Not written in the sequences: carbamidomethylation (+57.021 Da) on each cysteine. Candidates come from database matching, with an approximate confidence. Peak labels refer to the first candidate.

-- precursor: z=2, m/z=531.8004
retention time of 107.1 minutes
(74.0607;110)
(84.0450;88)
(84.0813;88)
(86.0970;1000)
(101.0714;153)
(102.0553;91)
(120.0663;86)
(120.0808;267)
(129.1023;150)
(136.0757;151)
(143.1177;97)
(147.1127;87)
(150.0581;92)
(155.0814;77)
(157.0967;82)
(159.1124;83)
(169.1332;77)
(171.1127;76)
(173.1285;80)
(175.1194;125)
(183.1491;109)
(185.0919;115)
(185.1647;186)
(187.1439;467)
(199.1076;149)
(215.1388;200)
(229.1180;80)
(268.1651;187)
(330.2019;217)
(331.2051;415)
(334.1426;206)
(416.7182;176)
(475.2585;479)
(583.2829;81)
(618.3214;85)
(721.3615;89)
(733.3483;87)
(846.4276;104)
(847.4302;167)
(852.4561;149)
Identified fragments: 84.0450 (imm(E-H2O)), 86.0970 (imm(L/I)), 101.0714 (imm(Q)), 102.0553 (imm(E)), 183.1491 (a2), 229.1180 (y2-H2O), 268.1651 (b3), 475.2585 (y9^2), 583.2829 (y5), 852.4561 (y8)
Candidate: LPGLVAHQEV (0.80) / another sequence or form (0.20)

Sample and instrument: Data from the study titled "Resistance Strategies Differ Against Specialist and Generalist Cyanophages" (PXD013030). Sample conditions: organism: Synechococcus; treatment: cyanophage infection. The digesting enzyme was trypsin. Setup: Q Exactive, HCD.